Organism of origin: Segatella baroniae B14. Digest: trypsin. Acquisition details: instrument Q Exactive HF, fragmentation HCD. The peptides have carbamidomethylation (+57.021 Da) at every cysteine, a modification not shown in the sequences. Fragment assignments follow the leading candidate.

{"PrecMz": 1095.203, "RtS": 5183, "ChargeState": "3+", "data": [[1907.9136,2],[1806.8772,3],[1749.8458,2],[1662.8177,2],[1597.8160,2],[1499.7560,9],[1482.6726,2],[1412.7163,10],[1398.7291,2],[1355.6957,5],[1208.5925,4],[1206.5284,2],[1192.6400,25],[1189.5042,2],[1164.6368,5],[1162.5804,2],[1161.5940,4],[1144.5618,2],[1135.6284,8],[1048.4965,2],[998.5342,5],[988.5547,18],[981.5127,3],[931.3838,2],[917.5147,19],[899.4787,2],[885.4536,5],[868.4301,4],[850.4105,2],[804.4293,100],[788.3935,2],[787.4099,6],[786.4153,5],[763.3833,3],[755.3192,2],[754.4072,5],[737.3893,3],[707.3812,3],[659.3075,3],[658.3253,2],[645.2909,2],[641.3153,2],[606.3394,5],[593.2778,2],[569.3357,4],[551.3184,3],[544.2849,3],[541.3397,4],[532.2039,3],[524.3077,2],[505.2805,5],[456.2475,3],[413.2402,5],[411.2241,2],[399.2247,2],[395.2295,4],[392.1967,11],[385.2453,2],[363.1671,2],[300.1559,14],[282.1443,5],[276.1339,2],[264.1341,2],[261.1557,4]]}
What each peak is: 261.1557 y2 +NK; 392.1967 y3 +M; 505.2805 y4 +I; 606.3394 y5 +T; 707.3812 y6 +T; 804.4293 y7 +P; 917.5147 y8 +I; 988.5547 y9 +A; 1135.6284 y10 +F; 1192.6400 y11 +G; 1355.6957 y12 +Y; 1412.7163 y13 +G; 1499.7560 y14 +S; 1662.8177 y15 +Y; 1749.8458 y16 +S; 1806.8772 y17 +G; 1907.9136 y18 +T; 300.1559 b3 +GEL; 399.2247 b4 +V; 456.2475 b5 +G; 569.3357 b6 +I; 754.4072 b8 +NA; 885.4536 b9 +M; 998.5342 b10 +L; 1161.5940 b11 +Y; 786.4153 y7-18; 787.4099 y7-17; 282.1443 b3-18; 551.3184 b6-18; 737.3893 b8-17; 868.4301 b9-17; 981.5127 b10-17; 1144.5618 b11-17; 276.1339 int GFA; 413.2402 int IPTT; 658.3253 int PTTIMN
Call: GELVGINAMLYSQTGSYSGYGFAIPTTIMNK, probability 0.99
Chemical formula: C147H227N35O46S2
Calculated monoisotopic mass: 3282.5941 Da
Intensity explained: 82%
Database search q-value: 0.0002
From protein: Probable periplasmic serine endoprotease DegP-like (htrA, D8DWJ3)
Residues: 241-271
Species: Segatella baroniae
Residues the ladder does not order: G1-L3, N7-A8, S12-Q13, N30-K31